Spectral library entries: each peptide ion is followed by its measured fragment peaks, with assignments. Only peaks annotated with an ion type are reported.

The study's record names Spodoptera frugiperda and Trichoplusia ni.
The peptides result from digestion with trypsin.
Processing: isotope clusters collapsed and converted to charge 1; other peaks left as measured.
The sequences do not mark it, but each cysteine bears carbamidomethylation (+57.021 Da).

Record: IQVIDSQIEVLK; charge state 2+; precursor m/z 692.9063
129.102 Th / 15 "y1-H2O"
130.087 Th / 6 "y1-NH3"
147.113 Th / 14 "y1"
214.155 Th / 6 "a2"
225.123 Th / 22 "b2-NH3"
242.150 Th / 100 "b2"
260.197 Th / 9 "y2"
341.218 Th / 20 "b3"
359.265 Th / 7 "y3"
444.208 Th / 9 "int IDSQ"
488.309 Th / 12 "y4"
601.391 Th / 5 "y5"
816.482 Th / 10 "y7"
931.509 Th / 29 "y8"
1044.595 Th / 24 "y9"
1143.662 Th / 23 "y10"
Confidence: almost certain, 99%

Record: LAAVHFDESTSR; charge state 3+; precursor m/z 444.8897
110.072 Th / 97 "immonium H"
112.087 Th / 4 "immonium R-NH3"
115.087 Th / 6 "int AA-CO"
120.081 Th / 13 "immonium F"
143.082 Th / 6 "int AA"
157.134 Th / 53 "a2"
158.092 Th / 9 "y1-NH3"
175.119 Th / 35 "y1"
185.129 Th / 22 "b2"
209.140 Th / 4 "int VH-CO"
237.135 Th / 11 "int VH"
245.123 Th / 4 "y2-NH3"
257.140 Th / 18 "int HF-CO"
285.135 Th / 35 "int HF"
308.172 Th / 15 "int AVH"
363.199 Th / 4 "y3"
379.209 Th / 8 "int AAVH"
400.163 Th / 4 "int HFD"
433.215 Th / 10 "b8-H2O²⁺"
450.231 Th / 15 "y4"
561.259 Th / 5 "y5-H2O"
579.271 Th / 30 "y5"
694.299 Th / 40 "y6"
841.368 Th / 82 "y7"
960.417 Th / 6 "y8-H2O"
978.427 Th / 100 "y8"
1077.495 Th / 7 "y9"
1148.535 Th / 5 "y10"
1219.573 Th / 8 "y11"
Confidence: almost certain, 99%